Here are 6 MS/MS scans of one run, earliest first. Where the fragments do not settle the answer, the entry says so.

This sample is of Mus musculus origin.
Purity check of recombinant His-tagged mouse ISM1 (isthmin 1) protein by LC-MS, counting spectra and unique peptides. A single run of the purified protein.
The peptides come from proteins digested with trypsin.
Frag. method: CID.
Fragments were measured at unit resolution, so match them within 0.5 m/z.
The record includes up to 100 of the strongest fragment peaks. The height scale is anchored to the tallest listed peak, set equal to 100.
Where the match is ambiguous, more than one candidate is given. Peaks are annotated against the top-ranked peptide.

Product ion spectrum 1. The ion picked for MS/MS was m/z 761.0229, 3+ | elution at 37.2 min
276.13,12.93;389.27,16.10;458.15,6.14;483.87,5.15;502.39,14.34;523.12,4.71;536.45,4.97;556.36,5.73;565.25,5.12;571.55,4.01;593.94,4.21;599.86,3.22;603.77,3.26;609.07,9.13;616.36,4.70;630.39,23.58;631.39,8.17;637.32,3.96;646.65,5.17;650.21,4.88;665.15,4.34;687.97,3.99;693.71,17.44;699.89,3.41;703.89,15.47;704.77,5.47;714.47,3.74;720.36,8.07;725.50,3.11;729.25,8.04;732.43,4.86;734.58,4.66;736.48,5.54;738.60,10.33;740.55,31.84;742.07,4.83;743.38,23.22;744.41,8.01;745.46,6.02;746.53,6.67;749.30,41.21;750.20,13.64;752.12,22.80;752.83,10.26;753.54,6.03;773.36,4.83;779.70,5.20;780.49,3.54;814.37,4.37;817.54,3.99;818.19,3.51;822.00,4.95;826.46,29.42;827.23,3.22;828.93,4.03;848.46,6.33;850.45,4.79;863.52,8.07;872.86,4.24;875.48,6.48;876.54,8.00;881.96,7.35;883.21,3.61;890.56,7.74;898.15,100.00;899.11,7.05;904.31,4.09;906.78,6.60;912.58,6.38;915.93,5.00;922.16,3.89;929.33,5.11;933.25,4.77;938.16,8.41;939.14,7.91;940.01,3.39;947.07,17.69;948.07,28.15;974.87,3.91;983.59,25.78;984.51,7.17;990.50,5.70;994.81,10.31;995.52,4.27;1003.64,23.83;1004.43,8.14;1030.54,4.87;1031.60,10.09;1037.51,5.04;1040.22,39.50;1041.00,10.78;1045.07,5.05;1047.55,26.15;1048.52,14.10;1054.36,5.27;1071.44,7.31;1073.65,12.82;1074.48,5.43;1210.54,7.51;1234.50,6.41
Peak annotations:
- 276.13: y(2) +TR
- 389.27: y(3) +I
- 502.39: y(4) +L
- 630.39: y(5) +Q
- 875.48: y(7) +NM
- 990.50: y(8) +D
- 1047.55: y(9) +G
- 1210.54: y(10) +Y
- 848.46: y(13)^2+ +HC[+71.0371]C[+71.0371]
- 912.58: y(14)^2+ +Q
- 948.07: y(15)^2+ +A
- 983.59: y(16)^2+ +A
- 1040.22: y(17)^2+ +L
- 693.71: y(17)^3+
- 1071.44: b(9)
- 1234.50: b(10) +Y
- 703.89: b(12)^2+ +GD
- 826.46: b(14)^2+ +NM
- 947.07: b(16)^2+ +QL
- 1003.64: b(17)^2+ +I
- 743.38: y(6)-H2O
- 938.16: b(16)-H2O^2+
- 631.39: y(5) iso1
- 1048.52: y(9) iso1
Plausible peptides:
1) TTLAAQHC[+71.0371]C[+71.0371]YGDNMQLITR (confidence 90%)

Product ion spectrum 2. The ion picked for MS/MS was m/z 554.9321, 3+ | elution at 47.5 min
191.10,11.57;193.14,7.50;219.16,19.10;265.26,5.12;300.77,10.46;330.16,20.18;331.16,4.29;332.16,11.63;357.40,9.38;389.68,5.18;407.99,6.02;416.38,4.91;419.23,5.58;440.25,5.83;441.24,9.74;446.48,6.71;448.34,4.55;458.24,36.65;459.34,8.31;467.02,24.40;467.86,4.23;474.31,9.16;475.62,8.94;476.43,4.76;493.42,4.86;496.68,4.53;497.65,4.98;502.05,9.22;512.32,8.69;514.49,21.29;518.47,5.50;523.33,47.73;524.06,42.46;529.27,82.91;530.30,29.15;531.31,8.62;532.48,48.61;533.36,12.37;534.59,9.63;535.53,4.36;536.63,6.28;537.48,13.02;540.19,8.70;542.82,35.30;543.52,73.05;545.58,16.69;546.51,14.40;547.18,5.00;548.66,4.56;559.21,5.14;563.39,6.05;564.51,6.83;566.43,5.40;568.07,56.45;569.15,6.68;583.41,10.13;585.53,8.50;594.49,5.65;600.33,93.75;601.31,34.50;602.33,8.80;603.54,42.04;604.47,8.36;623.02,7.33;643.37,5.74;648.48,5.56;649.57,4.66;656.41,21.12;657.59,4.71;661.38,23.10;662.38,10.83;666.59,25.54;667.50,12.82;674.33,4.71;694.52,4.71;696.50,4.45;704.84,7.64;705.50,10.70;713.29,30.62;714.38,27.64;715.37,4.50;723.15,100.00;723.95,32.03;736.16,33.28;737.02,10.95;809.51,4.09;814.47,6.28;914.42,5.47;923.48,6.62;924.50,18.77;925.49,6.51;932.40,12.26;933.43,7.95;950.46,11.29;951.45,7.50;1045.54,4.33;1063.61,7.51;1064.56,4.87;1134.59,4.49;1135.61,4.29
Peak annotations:
- 193.14: y(1) +C[+71.0371]
- 330.16: y(2) +H
- 458.24: y(3) +Q
- 529.27: y(4) +A
- 600.33: y(5) +A
- 300.77: y(5)^2+
- 713.29: y(6) +L
- 357.40: y(6)^2+
- 814.47: y(7) +T
- 407.99: y(7)^2+
- 502.05: y(9)^2+ +ST
- 566.43: y(10)^2+ +E
- 623.02: y(11)^2+ +L
- 666.59: y(12)^2+ +S
- 723.15: y(13)^2+ +L
- 219.16: b(2) +SM
- 332.16: b(3) +L
- 419.23: b(4) +S
- 661.38: b(6) +LE
- 950.46: b(9) +STT
- 1063.61: b(10) +L
- 532.48: b(10)^2+
- 1134.59: b(11) +A
- 568.07: b(11)^2+
- 603.54: b(12)^2+ +A
- 736.16: b(14)^2+ +QH
- 440.25: y(3)-H2O
- 441.24: y(3)-NH3
- 512.32: y(4)-NH3
- 643.37: b(6)-H2O
- 467.02: b(9)-H2O^2+
- 1045.54: b(10)-H2O
- 523.33: b(10)-H2O^2+
- 191.10: a(2)
- 459.34: y(3) iso1
- 530.30: y(4) iso1
- 601.31: y(5) iso1
- 662.38: b(6) iso1
- 951.45: b(9) iso1
- 1064.56: b(10) iso1
Plausible peptides:
1) SMLSLESTTLAAQHC[+71.0371] (confidence 90%)

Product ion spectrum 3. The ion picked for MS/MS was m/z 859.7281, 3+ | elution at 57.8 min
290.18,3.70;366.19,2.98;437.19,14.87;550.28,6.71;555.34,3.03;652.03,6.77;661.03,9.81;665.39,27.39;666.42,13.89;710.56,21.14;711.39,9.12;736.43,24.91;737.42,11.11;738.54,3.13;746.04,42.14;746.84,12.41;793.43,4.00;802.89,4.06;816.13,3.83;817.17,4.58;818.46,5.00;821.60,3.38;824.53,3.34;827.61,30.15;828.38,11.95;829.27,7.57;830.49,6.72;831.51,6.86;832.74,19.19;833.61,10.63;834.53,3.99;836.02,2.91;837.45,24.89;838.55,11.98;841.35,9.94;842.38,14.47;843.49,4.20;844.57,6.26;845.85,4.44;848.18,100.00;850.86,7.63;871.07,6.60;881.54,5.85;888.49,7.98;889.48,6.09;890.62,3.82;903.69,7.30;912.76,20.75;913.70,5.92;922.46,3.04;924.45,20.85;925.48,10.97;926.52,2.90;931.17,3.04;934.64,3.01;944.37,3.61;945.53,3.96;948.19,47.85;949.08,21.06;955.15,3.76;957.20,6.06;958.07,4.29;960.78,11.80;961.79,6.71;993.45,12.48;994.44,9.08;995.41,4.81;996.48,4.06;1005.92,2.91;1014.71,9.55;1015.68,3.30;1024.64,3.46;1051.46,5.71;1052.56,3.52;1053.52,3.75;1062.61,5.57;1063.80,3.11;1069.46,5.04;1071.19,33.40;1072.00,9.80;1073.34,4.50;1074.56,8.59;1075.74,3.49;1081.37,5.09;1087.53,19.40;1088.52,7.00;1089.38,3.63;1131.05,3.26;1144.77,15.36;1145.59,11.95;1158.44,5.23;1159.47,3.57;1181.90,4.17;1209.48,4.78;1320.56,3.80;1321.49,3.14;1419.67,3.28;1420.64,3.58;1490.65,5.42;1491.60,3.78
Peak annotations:
- 290.18: y(2) +DR
- 437.19: y(3) +F
- 550.28: y(4) +I
- 665.39: y(5) +D
- 736.43: y(6) +A
- 837.45: y(7) +T
- 924.45: y(8) +S
- 1087.53: y(9) +Y
- 1053.52: y(18)^2+
- 993.45: b(8)
- 1320.56: b(11) +PTE
- 661.03: b(11)^2+
- 1419.67: b(12) +V
- 710.56: b(12)^2+
- 1490.65: b(13) +A
- 746.04: b(13)^2+
- 827.61: b(14)^2+ +Y
- 1014.71: b(18)^2+
- 1071.19: b(19)^2+ +I
- 1144.77: b(20)^2+ +F
- 948.19: b(17)-H2O^2+
- 666.42: y(5) iso1
- 737.42: y(6) iso1
- 838.55: y(7) iso1
- 925.48: y(8) iso1
- 994.44: b(8) iso1
- 1088.52: y(9) iso1
- 1321.49: b(11) iso1
- 1420.64: b(12) iso1
- 1491.60: b(13) iso1
Plausible peptides:
1) LPSC[+71.0371]PC[+71.0371]SYPTEVAYSTADIFDR (confidence 90%)

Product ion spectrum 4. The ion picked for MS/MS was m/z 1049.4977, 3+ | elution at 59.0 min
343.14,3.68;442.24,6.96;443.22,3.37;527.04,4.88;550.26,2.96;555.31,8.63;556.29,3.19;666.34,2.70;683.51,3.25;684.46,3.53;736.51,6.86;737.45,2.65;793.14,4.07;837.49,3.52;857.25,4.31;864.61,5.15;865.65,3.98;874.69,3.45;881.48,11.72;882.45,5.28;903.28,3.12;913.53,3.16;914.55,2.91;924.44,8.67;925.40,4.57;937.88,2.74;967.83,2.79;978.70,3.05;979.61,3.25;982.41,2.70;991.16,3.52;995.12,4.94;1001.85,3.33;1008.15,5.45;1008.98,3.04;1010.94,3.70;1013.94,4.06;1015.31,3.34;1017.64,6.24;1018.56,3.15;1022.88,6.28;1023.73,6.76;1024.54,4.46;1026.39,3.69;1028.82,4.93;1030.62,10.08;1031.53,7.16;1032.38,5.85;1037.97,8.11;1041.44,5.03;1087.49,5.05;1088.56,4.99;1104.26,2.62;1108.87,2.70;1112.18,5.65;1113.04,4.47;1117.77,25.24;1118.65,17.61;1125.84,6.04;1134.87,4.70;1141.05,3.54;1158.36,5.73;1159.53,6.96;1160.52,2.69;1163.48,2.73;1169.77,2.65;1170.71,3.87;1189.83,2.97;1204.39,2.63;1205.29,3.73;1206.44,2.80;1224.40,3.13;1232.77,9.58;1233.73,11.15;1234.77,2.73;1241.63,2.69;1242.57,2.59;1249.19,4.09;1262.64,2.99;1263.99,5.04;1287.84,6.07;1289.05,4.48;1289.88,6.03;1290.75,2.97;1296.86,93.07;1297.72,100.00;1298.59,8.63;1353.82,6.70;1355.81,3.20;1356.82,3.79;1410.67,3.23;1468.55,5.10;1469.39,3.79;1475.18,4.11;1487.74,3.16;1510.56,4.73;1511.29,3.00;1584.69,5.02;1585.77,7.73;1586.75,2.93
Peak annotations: none made
Plausible peptides: no reliable match

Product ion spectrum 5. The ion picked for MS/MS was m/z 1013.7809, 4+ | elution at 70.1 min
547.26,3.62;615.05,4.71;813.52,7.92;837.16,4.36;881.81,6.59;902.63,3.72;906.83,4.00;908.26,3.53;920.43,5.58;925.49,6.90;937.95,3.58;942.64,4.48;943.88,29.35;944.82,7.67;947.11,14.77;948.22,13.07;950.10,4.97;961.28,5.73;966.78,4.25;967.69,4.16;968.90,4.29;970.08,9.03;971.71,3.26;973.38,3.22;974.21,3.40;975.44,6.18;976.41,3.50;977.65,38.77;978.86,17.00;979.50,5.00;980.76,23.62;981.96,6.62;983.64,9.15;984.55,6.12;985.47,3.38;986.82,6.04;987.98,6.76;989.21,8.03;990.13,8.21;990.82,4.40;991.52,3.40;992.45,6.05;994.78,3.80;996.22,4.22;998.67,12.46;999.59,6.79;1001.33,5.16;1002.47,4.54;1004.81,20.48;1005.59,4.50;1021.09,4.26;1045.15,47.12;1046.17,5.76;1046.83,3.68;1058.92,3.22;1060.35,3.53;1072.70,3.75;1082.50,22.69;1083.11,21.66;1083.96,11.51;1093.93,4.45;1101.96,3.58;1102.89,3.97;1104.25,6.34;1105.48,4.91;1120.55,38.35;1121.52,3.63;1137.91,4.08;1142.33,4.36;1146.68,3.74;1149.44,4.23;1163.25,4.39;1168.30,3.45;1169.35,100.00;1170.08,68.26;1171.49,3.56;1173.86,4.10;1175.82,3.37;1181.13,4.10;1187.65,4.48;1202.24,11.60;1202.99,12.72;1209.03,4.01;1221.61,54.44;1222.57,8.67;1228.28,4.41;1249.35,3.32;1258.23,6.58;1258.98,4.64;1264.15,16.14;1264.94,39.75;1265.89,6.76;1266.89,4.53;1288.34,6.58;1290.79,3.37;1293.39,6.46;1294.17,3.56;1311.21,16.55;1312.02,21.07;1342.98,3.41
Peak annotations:
- 813.52: y(7)
- 983.64: y(9) +GL
- 943.88: y(25)^3+
- 977.65: y(26)^3+ +T
- 1082.50: y(29)^3+ +LTT
- 1169.35: y(31)^3+ +FL
- 1202.24: y(32)^3+ +V
- 1264.15: y(34)^3+ +EG
- 547.26: b(5)
- 920.43: b(8) +FLL
- 998.67: b(18)-H2O^2+
- 984.55: y(9) iso1
Plausible peptides:
1) C[+71.0371]SEGVFLLTTTPRPVIVEPLEQLDDEDGLPEKLAQK isolated at M+1 (confidence 30%)

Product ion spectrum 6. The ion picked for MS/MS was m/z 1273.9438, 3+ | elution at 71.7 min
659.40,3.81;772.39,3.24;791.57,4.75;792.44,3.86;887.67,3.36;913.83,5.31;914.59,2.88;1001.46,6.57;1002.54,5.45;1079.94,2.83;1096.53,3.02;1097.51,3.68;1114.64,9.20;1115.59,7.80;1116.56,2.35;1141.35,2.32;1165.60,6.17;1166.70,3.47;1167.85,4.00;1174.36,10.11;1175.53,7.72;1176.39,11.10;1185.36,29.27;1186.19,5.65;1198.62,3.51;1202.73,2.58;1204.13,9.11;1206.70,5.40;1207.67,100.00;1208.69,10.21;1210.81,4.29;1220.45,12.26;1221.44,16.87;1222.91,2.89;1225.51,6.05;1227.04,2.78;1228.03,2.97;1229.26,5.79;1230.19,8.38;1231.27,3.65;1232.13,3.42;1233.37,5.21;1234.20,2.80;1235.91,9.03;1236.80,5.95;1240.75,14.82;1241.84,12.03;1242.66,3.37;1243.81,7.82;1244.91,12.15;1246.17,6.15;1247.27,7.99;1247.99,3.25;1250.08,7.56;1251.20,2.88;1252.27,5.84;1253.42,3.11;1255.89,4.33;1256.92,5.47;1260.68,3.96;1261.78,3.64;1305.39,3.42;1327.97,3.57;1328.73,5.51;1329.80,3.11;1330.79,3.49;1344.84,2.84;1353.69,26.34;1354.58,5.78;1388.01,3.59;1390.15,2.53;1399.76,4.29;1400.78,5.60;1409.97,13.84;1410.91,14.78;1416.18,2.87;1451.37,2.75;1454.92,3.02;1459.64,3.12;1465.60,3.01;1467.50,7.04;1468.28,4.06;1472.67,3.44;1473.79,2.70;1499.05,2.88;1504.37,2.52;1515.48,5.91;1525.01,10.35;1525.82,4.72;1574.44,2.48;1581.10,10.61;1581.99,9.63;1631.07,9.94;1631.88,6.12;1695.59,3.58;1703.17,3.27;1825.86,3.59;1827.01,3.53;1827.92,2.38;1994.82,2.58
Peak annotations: none made
Plausible peptides: no peptide assigned